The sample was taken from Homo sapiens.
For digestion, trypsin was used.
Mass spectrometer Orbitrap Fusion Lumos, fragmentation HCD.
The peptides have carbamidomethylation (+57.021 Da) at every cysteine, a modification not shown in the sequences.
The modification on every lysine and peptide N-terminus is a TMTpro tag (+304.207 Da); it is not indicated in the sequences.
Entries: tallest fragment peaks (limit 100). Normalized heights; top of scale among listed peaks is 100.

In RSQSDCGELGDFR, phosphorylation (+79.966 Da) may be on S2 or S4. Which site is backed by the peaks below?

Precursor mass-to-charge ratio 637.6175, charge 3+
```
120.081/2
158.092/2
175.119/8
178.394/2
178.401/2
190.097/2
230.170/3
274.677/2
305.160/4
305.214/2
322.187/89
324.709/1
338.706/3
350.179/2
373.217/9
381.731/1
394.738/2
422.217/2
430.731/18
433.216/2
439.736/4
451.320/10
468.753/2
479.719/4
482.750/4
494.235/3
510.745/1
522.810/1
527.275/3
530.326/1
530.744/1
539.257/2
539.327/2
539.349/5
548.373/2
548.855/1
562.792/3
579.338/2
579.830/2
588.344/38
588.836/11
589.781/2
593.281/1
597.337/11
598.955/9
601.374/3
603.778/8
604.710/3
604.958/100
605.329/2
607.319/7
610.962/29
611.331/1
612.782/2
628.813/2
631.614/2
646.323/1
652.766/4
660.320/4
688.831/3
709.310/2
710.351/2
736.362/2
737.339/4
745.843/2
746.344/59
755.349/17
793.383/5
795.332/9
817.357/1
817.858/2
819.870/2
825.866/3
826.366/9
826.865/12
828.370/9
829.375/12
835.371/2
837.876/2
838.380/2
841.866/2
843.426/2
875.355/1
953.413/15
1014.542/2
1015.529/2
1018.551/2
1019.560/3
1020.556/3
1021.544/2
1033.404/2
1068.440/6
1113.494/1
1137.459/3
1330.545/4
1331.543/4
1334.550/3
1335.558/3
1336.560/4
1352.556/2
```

The answer is S4, corresponding to RSQS[Phospho]DCGELGDFR. Ion(s) b2²⁺ at 274.677 and b3²⁺ at 338.706: match for S4, no match for S2.

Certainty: near certain, 99%
Fragment matches: {"immonium F": 120.08, "y1-NH3": 158.09, "y1": 175.12, "b2²⁺": 274.68, "y2-NH3": 305.16, "whole tag": 305.21, "y2": 322.19, "b3²⁺": 338.71, "b4-H3PO4²⁺": 373.22, "b5-H3PO4²⁺": 430.73, "b5²⁺": 479.72, "y4": 494.24, "b6-H3PO4²⁺": 510.75, "b7-H3PO4²⁺": 539.26, "b8-H3PO4²⁺": 603.78, "precursor-H3PO4³⁺": 604.96, "y5": 607.32, "precursor-H2O³⁺": 631.61, "b8²⁺": 652.77, "b9-H3PO4²⁺": 660.32, "b10-H3PO4²⁺": 688.83, "b9²⁺": 709.31, "y6": 736.36, "b11-H3PO4²⁺": 746.34, "y7": 793.38, "b11²⁺": 795.33, "b12-H3PO4²⁺": 819.87, "y8": 953.41, "y9": 1068.44, "y10-H3PO4": 1137.46, "y12-H3PO4": 1352.56}